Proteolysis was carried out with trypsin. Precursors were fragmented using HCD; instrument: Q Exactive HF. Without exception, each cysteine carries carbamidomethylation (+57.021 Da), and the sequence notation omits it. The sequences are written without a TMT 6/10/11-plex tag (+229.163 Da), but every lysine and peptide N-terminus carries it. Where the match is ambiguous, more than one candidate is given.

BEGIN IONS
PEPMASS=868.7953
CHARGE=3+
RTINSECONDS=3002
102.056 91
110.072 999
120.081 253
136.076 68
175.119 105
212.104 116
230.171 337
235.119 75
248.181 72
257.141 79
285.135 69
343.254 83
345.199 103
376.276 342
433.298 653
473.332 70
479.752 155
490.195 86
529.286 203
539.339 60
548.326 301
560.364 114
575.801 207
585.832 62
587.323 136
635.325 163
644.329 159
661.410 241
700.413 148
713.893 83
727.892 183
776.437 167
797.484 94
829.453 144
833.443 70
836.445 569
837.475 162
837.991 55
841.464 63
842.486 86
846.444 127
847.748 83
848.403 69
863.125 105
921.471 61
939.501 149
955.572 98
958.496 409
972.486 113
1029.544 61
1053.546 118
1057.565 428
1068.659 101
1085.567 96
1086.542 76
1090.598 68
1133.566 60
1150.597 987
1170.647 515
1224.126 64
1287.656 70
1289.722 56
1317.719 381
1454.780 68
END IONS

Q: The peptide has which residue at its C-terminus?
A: The residue is lysine (K).

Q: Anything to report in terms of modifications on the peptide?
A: Yes, it bears deamidation on N16.

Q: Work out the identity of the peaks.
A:
376.276 y1
433.298 y2
548.326 y3
661.410 y4
776.437 y5
939.501 y6
1053.546 y7
1150.597 y8
575.801 y8^2
1287.656 y9
644.329 y9^2
345.199 b1
587.323 b3
700.413 b4
829.453 b5
958.496 b6
1057.565 b7
1170.647 b8
1317.719 b9
1454.780 b10
727.892 b10^2
833.443 b12^2
972.486 b14^2
1086.542 b16^2
1133.566 y8-NH3
635.325 y9-H2O^2
1289.722 a9
863.125 precursor-NH3^3
212.104 int PN
235.119 int HP
257.141 int FH-CO
285.135 int FH
490.195 int PNYD
102.056 E immonium
110.072 H immonium
120.081 F immonium
136.076 Y immonium
230.171 whole tag

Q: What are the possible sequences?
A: DLEIEEVLFHPNYDIN[+0.9840]GK
How sure: 0.99
Close rivals: -

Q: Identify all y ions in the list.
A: y1, y2, y3, y4, y5, y6, y7, y8 and y9.

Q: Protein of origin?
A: Complement C2 (Q7TP05), residues 899 to 916 (shared; other genes: 1).

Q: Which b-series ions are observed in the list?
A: b1, b3, b4, b5, b6, b7, b8, b9, b10, b12, b14 and b16.

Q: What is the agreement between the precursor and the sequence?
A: Against the calculated m/z of 868.7914, the error is +4.4 ppm.